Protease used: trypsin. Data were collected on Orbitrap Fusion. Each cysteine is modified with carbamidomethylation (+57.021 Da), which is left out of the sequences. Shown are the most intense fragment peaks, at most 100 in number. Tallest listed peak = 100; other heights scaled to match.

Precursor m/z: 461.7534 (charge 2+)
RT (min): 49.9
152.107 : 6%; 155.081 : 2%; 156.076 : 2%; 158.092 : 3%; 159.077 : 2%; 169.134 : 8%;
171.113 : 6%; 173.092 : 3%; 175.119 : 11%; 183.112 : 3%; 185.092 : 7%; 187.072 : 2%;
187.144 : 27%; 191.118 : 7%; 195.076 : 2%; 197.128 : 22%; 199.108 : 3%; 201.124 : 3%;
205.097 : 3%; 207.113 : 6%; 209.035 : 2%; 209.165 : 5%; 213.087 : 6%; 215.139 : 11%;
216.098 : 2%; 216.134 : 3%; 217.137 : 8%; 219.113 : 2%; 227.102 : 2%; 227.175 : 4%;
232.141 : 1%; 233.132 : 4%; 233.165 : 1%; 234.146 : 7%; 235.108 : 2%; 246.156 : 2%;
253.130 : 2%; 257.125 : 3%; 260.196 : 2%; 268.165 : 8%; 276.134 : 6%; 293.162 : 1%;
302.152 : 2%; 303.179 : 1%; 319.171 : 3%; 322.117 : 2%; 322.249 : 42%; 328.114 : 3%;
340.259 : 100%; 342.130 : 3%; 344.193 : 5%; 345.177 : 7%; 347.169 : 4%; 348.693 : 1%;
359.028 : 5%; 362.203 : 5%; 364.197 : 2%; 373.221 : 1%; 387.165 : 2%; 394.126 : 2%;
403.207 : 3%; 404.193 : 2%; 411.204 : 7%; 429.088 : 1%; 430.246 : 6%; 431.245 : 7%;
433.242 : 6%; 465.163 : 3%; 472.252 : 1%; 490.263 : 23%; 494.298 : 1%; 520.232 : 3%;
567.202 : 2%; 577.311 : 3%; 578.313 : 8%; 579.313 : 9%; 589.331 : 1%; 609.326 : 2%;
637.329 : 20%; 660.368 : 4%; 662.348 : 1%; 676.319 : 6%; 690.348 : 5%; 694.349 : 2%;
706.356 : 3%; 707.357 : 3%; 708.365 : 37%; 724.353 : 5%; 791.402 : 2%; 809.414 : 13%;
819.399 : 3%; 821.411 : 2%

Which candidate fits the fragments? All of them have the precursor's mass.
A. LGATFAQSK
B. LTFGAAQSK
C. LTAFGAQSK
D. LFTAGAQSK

Chosen: C (LTAFGAQSK). Tally of matched b and y ions: 6 for A, 7 for B, 9 for C and 6 for D.

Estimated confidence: secure, 99%
Identified fragments: y2 +SK (234.146); y3 +Q (362.203); y6 +FGA (637.329); y6++ (319.171); y7 +A (708.365); y8 +T (809.414); b2 +LT (215.139); b4 +AF (433.242); b5 +G (490.263); y2-H2O (216.134); y3-H2O (344.193); y3-NH3 (345.177); y7-H2O (690.348); y8-H2O (791.402); b2-H2O (197.128); b3-H2O (268.165); b5-H2O (472.252); a2 (187.144); GAQ internal (257.125); AFG internal (276.134); AFGA internal (347.169); FGAQ internal (404.193)